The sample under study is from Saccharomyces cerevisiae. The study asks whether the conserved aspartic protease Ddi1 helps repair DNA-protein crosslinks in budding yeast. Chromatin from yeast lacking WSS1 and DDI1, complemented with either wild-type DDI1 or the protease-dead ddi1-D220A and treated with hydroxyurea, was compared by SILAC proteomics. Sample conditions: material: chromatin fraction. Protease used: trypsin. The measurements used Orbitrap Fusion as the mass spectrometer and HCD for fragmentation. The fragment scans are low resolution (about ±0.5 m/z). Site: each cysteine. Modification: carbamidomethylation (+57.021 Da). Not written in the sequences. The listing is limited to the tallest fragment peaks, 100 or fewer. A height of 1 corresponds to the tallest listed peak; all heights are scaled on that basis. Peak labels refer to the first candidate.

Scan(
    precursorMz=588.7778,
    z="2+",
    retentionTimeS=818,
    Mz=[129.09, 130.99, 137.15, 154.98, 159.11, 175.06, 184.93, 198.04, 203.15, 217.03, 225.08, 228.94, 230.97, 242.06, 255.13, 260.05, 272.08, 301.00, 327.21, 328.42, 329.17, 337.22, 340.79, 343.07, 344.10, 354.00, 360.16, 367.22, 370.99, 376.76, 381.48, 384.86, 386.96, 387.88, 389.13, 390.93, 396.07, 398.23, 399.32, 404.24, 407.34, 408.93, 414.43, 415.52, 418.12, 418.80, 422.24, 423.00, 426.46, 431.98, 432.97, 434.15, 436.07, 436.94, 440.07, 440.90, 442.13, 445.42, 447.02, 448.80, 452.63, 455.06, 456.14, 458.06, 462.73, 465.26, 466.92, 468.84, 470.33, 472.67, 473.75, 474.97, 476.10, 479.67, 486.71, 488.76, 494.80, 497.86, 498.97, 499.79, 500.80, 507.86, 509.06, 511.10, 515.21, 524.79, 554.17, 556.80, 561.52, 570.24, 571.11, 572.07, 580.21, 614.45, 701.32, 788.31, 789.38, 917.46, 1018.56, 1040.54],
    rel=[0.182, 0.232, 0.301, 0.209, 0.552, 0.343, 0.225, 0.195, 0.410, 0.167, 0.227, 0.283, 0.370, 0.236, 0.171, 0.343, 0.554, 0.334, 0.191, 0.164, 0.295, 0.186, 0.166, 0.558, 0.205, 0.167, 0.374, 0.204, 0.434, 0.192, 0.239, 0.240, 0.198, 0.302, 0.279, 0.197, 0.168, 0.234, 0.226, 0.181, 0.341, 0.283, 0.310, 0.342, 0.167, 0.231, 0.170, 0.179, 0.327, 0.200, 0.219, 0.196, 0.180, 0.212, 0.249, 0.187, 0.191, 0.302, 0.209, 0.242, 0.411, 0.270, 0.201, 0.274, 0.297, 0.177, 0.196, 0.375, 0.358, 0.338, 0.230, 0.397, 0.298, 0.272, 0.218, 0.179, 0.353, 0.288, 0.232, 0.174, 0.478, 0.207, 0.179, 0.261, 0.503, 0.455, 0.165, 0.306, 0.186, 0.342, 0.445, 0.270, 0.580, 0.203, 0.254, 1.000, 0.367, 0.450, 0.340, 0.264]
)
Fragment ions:
175.06: y_1 +R
272.08: y_2 +P
515.21: y_4 +NE
701.32: y_6 +SV
788.31: y_7 +S
917.46: y_8 +E
1018.56: y_9 +T
159.11: b_2 +SA
260.05: b_3 +T
389.13: b_4 +E
255.13: y_2-NH3
242.06: b_3-H2O
458.06: b_5-H2O
130.99: a_2
789.38: y_7 iso1
Peptide: SATESSVNEPR
Chance of being right: 0.99
Could also be: -
Mods: none
Molecular formula: C46H77N15O21
Calculated monoisotopic mass: 1175.5418 Da
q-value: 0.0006
Protein: Probable serine/threonine-protein kinase HSL1 (HSL1, P34244)